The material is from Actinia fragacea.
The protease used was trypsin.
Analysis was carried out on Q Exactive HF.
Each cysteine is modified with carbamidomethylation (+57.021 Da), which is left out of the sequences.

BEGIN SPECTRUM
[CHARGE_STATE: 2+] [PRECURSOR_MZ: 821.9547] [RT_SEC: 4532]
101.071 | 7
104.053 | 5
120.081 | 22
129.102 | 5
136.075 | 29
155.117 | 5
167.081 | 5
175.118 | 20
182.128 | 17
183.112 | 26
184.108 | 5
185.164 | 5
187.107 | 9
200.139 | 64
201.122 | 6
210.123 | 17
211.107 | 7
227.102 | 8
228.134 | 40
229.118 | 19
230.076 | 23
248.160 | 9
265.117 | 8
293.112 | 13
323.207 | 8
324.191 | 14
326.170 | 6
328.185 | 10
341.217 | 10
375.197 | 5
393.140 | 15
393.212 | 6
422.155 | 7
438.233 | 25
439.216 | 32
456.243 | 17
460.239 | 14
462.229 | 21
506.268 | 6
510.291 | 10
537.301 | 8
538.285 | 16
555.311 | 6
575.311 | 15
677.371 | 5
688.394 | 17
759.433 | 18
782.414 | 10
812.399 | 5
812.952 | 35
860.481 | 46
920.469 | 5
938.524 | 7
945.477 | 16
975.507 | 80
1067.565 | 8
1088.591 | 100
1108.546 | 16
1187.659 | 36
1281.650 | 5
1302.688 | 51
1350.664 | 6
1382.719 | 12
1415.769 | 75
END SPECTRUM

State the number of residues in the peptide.
A total of 15 residues.

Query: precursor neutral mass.
It comes to 1641.895 Da, via (m/z − 1.00728) × 2.

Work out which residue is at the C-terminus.
Arginine, i.e. R.

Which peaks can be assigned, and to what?
| m/z | ion |
|---|---|
| 175.118 | y_1 +R |
| 375.197 | y_3 +AE |
| 462.229 | y_4 +S |
| 575.311 | y_5 +L |
| 688.394 | y_6 +L |
| 759.433 | y_7 +A |
| 860.481 | y_8 +T |
| 975.507 | y_9 +D |
| 1088.591 | y_10 +L |
| 1187.659 | y_11 +V |
| 1302.688 | y_12 +D |
| 1415.769 | y_13 +L |
| 228.134 | b_2 +QV |
| 341.217 | b_3 +L |
| 456.243 | b_4 +D |
| 555.311 | b_5 +V |
| 210.123 | b_2-18 |
| 211.107 | b_2-17 |
| 323.207 | b_3-18 |
| 324.191 | b_3-17 |
| 438.233 | b_4-18 |
| 439.216 | b_4-17 |
| 537.301 | b_5-18 |
| 538.285 | b_5-17 |
| 101.071 | a_1 |
| 200.139 | a_2 |
| 812.952 | precursor-18^2 |
| 183.112 | int. LS-18 |
| 201.122 | int. LS |
| 229.118 | int. LD |
| 328.185 | int. VLD |

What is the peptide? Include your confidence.
QVLDVLDTALLSAER
Match confidence: high
Alternatives: none found